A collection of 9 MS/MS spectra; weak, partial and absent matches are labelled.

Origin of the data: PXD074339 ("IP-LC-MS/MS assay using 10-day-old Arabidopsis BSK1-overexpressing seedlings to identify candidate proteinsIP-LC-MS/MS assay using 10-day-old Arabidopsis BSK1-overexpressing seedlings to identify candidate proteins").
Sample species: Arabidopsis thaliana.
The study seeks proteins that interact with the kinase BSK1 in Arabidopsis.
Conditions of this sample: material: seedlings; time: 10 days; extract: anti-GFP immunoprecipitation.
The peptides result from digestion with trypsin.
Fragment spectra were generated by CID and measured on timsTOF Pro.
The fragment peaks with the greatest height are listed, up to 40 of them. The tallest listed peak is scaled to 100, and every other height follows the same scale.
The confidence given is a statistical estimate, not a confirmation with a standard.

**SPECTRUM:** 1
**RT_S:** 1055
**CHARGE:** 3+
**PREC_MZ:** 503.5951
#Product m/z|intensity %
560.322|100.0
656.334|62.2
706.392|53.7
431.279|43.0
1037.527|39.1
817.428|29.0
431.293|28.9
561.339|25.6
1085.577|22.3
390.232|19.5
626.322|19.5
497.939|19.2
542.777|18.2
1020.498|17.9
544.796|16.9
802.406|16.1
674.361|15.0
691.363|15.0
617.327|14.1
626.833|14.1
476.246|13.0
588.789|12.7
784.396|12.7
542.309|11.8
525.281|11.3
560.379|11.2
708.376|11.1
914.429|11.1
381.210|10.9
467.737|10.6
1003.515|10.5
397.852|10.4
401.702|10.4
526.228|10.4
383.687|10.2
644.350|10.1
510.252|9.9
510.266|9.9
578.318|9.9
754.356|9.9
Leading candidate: EKTLSDQFEAK[Carbamidomethyl]R
Conf.: less likely
Next best: n/a
Fragment assignments:
- 560.322: y4+
- 656.334: b6-H2O+
- 431.279: y3+
- 1037.527: y8+
- 626.322: y10++
- 1020.498: y8-NH3+
- 802.406: b7+
- 617.327: y10-H2O++
- 784.396: b7-H2O+
- 542.309: y4-H2O+
- 401.702: b7++
- 510.252: y8-H2O++

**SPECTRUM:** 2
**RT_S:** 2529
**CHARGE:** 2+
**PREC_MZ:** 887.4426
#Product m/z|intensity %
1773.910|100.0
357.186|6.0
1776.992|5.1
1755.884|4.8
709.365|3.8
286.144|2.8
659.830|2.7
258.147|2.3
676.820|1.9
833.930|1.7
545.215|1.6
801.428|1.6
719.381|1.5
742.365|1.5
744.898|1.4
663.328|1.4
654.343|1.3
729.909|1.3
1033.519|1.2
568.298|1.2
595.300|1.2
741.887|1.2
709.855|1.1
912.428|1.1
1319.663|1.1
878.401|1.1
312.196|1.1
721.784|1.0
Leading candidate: [Carbamidomethyl]-DLAVEGNEIIREAC[Carbamidomethyl]K
Conf.: less likely
Next best: D[Carbamidomethyl]LAVEGNEIIREAC[Carbamidomethyl]K, less likely
Fragment assignments under the best match:
- 709.365: y12++
- 286.144: b2+
- 659.830: y11++
- 258.147: a2+
- 801.428: y14++
- 663.328: y5+
- 595.300: y10++

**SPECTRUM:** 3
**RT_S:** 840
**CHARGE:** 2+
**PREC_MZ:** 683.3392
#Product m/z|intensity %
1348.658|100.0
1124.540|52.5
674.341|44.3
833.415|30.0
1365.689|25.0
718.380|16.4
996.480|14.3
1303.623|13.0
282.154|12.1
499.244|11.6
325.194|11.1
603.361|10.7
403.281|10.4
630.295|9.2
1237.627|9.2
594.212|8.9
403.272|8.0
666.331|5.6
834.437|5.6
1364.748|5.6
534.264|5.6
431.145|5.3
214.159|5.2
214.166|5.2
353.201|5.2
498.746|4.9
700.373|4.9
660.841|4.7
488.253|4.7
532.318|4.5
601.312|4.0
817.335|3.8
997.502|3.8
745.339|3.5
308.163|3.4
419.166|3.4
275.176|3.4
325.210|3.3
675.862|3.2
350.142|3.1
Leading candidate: QIGAYDDAEKAK[Carbamidomethyl]
Conf.: less likely
Next best: QIGAYDDAEK[Carbamidomethyl]AK, less likely
Fragment assignments under the best match:
- 1124.540: y10+
- 674.341: parent-H2O++
- 833.415: y7+
- 1365.689: parent+
- 718.380: y6+
- 996.480: y8+
- 603.361: y5+
- 630.295: b6-H2O+
- 1237.627: y11+
- 403.272: y3+
- 534.264: y9++
- 431.145: internal DDAE
- 214.159: a2+
- 498.746: y8++
- 700.373: y6-H2O+
- 532.318: y4+
- 275.176: y2+
- 350.142: internal AYD

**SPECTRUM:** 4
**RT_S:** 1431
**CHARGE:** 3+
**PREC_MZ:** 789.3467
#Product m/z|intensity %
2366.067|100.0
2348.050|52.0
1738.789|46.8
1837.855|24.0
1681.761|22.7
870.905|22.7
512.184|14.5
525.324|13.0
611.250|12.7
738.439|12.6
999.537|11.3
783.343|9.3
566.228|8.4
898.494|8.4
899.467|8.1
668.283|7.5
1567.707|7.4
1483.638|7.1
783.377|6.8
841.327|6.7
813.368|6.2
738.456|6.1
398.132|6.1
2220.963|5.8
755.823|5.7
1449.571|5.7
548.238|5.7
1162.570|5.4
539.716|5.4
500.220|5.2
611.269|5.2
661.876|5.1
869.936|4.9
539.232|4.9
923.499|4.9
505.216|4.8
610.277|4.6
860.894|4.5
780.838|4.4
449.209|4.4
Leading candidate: QN[Deamidated]GGGNVGGGGSTC[Carbamidomethyl]YTC[Carbamidomethyl]GGVGHIAK
Conf.: highly likely
Next best: n/a
Monoisotopic mass: 2365.0175 Da
Mass error: +0.3 ppm
Fragment assignments:
- 2366.067: parent+
- 1738.789: y18+
- 1837.855: y19+
- 1681.761: y17+
- 512.184: b6-NH3+
- 525.324: y5+
- 611.250: b7-NH3+
- 738.439: y8+
- 783.343: parent-H2O+++
- 668.283: b8-NH3+
- 1567.707: y15+
- 398.132: b5-NH3+
- 2220.963: y24-NH3+
- 1162.570: y11+
- 610.277: b7-H2O+
- 860.894: y18-H2O++

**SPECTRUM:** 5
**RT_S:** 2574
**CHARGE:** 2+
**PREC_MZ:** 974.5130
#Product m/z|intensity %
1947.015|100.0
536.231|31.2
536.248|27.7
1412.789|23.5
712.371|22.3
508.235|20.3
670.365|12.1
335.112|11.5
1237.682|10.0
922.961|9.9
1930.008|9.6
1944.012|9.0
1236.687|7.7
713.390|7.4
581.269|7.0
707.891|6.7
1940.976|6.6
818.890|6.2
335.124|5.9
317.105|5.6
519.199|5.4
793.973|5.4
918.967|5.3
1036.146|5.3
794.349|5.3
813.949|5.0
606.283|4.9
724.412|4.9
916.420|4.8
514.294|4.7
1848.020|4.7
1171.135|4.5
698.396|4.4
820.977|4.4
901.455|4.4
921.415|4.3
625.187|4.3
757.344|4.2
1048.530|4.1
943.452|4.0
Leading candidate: [Carbamidomethyl]-GDLGAQIPLEQVPAAQQR
Conf.: less likely
Next best: GD[Carbamidomethyl]LGAQIPLEQVPAAQQR, less likely
Fragment assignments under the best match:
- 712.371: b7+
- 670.365: y6+
- 1237.682: y11+ isotope
- 1236.687: y11+
- 581.269: b6-H2O+

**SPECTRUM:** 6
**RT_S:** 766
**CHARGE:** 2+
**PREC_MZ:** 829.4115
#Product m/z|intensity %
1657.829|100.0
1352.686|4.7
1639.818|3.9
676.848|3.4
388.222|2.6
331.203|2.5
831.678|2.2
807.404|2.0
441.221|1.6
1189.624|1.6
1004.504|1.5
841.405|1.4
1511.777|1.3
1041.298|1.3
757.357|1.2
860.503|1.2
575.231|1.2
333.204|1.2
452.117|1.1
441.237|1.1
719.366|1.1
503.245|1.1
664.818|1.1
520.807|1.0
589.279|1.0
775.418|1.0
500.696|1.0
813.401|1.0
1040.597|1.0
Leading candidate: GTFYGKTEEK[Carbamidomethyl]EPSK
Conf.: less likely
Next best: GTFYGKTE[Carbamidomethyl]EKEPSK, less likely; GTFYGKTEE[Carbamidomethyl]KEPSK, less likely; GTFYGKTEEKE[Carbamidomethyl]PSK, less likely
Fragment assignments under the best match:
- 1657.829: parent+
- 1352.686: y11+
- 676.848: y11++
- 331.203: y3+
- 1189.624: y10+
- 1004.504: y8+

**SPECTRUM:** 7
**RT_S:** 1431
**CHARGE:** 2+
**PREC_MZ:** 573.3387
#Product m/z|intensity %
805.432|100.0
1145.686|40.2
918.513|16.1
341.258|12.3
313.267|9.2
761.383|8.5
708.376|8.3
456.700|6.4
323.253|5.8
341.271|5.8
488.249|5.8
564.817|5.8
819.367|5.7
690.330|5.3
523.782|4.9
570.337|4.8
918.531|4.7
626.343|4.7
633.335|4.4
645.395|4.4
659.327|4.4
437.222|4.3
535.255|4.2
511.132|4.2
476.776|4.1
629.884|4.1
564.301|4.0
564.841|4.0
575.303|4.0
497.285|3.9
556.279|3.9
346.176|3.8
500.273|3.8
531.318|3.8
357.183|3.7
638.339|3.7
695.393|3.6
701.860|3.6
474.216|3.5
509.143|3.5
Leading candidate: KVIPAGASAFGK
Conf.: less likely
Next best: n/a
Fragment assignments:
- 805.432: y9+
- 918.513: y10+
- 341.258: b3+
- 708.376: y8+
- 564.817: parent-NH3++
- 346.176: y8-NH3++

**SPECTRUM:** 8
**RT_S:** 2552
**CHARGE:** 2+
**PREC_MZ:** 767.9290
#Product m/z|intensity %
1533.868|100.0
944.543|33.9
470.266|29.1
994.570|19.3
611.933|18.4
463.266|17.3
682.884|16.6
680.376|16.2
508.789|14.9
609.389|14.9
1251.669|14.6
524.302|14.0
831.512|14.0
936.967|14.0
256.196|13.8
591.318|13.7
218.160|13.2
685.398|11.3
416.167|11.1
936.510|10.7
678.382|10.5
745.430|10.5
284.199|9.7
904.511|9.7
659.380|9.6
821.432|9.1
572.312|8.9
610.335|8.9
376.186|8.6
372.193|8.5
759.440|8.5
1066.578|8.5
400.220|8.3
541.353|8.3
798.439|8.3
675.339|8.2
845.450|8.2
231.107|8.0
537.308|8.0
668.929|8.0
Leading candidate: [Carbamidomethyl]-LIGEAYSAIDKAVK
Conf.: about even
Next best: n/a
Fragment assignments:
- 470.266: b4+
- 994.570: y9+
- 682.884: y13++
- 1251.669: y12+
- 524.302: y10-H2O++
- 831.512: y8+
- 284.199: b2+

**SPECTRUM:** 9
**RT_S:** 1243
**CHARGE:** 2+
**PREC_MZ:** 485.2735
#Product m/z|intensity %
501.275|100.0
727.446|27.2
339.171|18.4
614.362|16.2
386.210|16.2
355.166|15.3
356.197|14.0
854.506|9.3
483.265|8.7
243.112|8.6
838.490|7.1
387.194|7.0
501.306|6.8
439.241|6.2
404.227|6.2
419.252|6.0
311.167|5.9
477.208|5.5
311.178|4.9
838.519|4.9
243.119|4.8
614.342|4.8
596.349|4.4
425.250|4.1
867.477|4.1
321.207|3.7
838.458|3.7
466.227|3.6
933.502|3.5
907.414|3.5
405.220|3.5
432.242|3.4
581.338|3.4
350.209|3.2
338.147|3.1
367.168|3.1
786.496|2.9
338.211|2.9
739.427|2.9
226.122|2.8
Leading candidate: [Carbamidomethyl]-GQLLPQEK
Conf.: about even
Next best: n/a
Fragment assignments:
- 501.275: y4+
- 727.446: y6+
- 339.171: b3-NH3+
- 614.362: y5+
- 386.210: y3-H2O+
- 355.166: internal PQE
- 356.197: b3+
- 483.265: y4-H2O+
- 243.112: b2+
- 838.490: y7-NH3+
- 387.194: y3-NH3+
- 404.227: y3+
- 419.252: y7-H2O++
- 596.349: y5-H2O+
- 226.122: internal PQ